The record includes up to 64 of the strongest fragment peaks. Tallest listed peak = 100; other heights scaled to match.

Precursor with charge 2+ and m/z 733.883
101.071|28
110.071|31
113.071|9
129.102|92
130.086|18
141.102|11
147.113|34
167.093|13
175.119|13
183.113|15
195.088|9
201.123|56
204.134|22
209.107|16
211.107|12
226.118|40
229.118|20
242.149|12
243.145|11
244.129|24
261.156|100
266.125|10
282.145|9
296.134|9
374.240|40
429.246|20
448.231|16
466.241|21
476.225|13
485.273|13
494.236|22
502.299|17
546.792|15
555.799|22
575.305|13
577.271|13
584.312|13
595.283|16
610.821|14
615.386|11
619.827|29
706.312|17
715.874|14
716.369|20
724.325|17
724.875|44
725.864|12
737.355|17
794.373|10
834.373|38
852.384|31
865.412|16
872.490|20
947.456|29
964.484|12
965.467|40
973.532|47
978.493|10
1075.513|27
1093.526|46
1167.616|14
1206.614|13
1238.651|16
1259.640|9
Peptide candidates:
* EVAGHTEQLQINK (firm)
Modified residues: none
Formula: C62H103N19O22
Monoisotopic mass: 1465.7525 Da
Bonds covered: 11 of 12
Protein's organism: Equus caballus
Stretches of unproven order: E1-V2
Peak labels:
101.071|28 "Q immonium"
110.071|31 "H immonium"
113.071|9 "n/a"
129.102|92 "y1-H2O"
130.086|18 "y1-NH3"
141.102|11 "n/a"
147.113|34 "y1"
167.093|13 "GH-CO internal"
175.119|13 "n/a"
183.113|15 "n/a"
195.088|9 "GH internal"
201.123|56 "a2"
204.134|22 "n/a"
209.107|16 "n/a"
211.107|12 "b2-H2O"
226.118|40 "n/a"
229.118|20 "b2"
242.149|12 "QL internal"
243.145|11 "y2-H2O"
244.129|24 "y2-NH3"
261.156|100 "y2"
266.125|10 "AGH internal"
282.145|9 "b3-H2O"
296.134|9 "GHT internal"
374.240|40 "y3"
429.246|20 "n/a"
448.231|16 "n/a"
466.241|21 "a5"
476.225|13 "b5-H2O"
485.273|13 "y4-NH3"
494.236|22 "b5"
502.299|17 "y4"
546.792|15 "y9-H2O 2+"
555.799|22 "y9 2+"
575.305|13 "y10-H2O 2+"
577.271|13 "b6-H2O"
584.312|13 "y10 2+"
595.283|16 "b6"
610.821|14 "y11-H2O 2+"
615.386|11 "y5"
619.827|29 "y11 2+"
706.312|17 "b7-H2O"
715.874|14 "n/a"
716.369|20 "n/a"
724.325|17 "b7"
724.875|44 "prec-H2O 2+"
725.864|12 "n/a"
737.355|17 "n/a"
794.373|10 "n/a"
834.373|38 "b8-H2O"
852.384|31 "b8"
865.412|16 "n/a"
872.490|20 "y7"
947.456|29 "b9-H2O"
964.484|12 "n/a"
965.467|40 "b9"
973.532|47 "y8"
978.493|10 "n/a"
1075.513|27 "b10-H2O"
1093.526|46 "b10"
1167.616|14 "y10"
1206.614|13 "b11"
1238.651|16 "y11"
1259.640|9 "n/a"

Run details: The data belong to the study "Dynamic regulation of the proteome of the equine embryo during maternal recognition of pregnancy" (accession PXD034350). The biological material was derived from Equus caballus. Sample conditions: material: embryo (conceptus). The proteins underwent trypsin digestion. Fragmentation by HCD; spectra measured on Q Exactive HF.